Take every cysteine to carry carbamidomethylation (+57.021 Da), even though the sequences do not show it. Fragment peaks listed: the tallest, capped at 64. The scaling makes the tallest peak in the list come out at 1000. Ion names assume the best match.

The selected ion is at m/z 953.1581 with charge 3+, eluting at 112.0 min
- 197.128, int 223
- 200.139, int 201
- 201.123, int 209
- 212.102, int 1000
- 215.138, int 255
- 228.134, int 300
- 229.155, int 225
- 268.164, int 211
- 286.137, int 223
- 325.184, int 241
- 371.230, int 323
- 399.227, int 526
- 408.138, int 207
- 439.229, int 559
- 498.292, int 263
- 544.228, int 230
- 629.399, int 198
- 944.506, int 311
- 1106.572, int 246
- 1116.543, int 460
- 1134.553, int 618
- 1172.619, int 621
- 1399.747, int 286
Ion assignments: 629.399 y5, 944.506 y8 +DAE, 1172.619 y10 +DI, 1399.747 y12 +NI, 1134.553 b10, 371.230 y3-NH3, 1116.543 b10-H2O, 1106.572 a10, 439.229 internal PNLN
Call: VLAGHYQTTYPNLNIDIDAELQQLK (low, 60%); alternatively another sequence or form (low, 40%)
Observed mass: 2856.452 Da

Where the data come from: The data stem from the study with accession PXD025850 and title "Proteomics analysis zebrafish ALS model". Source organism: Danio rerio. The sample: material: whole larvae; time: 6 days post fertilization. Enzymatic digestion was performed using trypsin. Instrument: Q Exactive.